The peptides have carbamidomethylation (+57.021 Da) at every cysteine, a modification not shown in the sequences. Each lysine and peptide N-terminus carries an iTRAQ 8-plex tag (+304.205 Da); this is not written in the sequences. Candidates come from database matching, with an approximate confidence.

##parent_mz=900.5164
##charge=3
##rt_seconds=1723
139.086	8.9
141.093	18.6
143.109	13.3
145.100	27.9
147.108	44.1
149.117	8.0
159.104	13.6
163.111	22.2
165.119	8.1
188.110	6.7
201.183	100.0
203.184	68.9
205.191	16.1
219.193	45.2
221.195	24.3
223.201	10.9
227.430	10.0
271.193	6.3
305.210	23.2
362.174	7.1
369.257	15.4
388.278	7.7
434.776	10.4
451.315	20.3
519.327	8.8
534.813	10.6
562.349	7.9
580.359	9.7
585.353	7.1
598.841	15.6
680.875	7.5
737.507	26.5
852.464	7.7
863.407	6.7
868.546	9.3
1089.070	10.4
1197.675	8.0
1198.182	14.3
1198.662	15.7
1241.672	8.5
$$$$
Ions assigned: 305.210 = cleaved tag | 369.257 = b1++ | 434.776 = b2++ | 451.315 = y1 | 534.813 = b4++ | 562.349 = y2-H2O | 580.359 = y2 | 598.841 = b5++ | 737.507 = b1 | 868.546 = b2
Leading candidate: KMAEQYKEQAEK [0.99]
Modifications: only the fixed ones
Formula: C91[13C]28H199N29[15N]4O34S
Calculated mass: 2698.5399 Da
Precursor error: -4.6 ppm
Share of listed intensity explained: 21%
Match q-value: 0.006
Source protein: Myosin-11 (MYH11, A0A452E5B5)
Taxon: Capra hircus

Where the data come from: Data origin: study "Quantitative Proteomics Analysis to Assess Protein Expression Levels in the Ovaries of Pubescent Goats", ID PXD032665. Sampled organism(s): Capra hircus. The sample: strain: Anhui white goat; material: ovary; itraq mix: prepubertal and pubertal ovaries. The digest was prepared with trypsin. Mass spectrometer used: Q Exactive HF.